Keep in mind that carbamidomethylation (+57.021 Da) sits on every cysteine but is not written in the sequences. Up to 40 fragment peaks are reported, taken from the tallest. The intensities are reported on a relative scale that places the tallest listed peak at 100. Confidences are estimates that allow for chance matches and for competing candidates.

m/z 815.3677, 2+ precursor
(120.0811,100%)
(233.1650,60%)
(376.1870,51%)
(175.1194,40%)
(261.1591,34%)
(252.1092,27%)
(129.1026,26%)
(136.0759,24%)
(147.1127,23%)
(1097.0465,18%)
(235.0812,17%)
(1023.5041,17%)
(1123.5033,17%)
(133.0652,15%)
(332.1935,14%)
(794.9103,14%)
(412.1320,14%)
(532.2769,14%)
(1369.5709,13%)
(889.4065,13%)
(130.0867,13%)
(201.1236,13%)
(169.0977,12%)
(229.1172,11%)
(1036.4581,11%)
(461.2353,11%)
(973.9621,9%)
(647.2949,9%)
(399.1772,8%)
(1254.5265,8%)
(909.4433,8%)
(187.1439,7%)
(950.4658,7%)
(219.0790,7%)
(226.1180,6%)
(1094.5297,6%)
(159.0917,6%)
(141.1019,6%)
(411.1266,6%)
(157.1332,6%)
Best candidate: FLDMSFNQDAEANK (very strong, 99%)
Molecular formula: C70H104N18O25S
Precursor mass error: +4.2 ppm
Matched intensity: 62%
Cleavages seen: 11 of 13
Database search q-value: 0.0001
From protein: Vacuolar protein sorting-associated protein 13 (vps-13a, Q94010)
Measured neutral mass: 1628.721 Da
Peaks accounted for: 120.08: immonium F; 233.17: a2; 376.19: b3; 261.16: b2; 129.10: y1-H2O; 147.11: y1; 1123.50: y10; 332.19: y3; 532.28: y5; 1369.57: b12; 889.41: y8; 130.09: y1-NH3; 201.12: internal LD-CO; 229.12: internal LD; 1036.46: y9; 461.24: y4; 647.29: y6; 1254.53: y11; 219.08: internal MS

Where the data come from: The study's record names Caenorhabditis elegans and Homo sapiens. Worm lysates were used for GFP-Trap or UV-crosslinked biotinylated-probe mRNA pull-down. Bound proteins were digested on-bead with the iST kit (trypsin) and measured label-free on a Q Exactive HF. Proteins were proteolysed with trypsin. Fragmentation by HCD; spectra measured on Q Exactive HF.